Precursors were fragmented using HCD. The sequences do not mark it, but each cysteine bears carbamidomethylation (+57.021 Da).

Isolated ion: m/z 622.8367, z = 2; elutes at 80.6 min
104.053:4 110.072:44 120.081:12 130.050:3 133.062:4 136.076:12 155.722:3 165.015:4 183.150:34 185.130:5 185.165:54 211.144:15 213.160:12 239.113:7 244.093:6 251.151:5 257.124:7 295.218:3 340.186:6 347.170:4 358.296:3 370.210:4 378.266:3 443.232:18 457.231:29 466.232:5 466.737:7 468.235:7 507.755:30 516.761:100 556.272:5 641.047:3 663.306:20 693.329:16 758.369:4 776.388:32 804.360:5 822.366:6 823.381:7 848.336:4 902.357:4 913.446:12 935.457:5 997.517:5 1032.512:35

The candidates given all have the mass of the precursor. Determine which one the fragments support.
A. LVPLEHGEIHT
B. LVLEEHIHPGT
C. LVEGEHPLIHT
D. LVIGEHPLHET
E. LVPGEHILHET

A
The b and y ion matches total 11 for A, 3 for B, 5 for C, 3 for D and 5 for E.

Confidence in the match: very strong
Assigned peaks: 110.072 H immonium, 183.150 internal PL-CO, 185.165 a2, 211.144 internal PL, 213.160 b2, 239.113 y2-H2O, 251.151 internal IH, 257.124 y2, 340.186 internal PLE, 347.170 y6++, 370.210 y3, 468.235 y8++, 507.755 y9-H2O++, 516.761 y9++, 556.272 y5, 663.306 internal PLEHGE, 693.329 y6, 804.360 y7-H2O, 822.366 y7, 935.457 y8, 1032.512 y9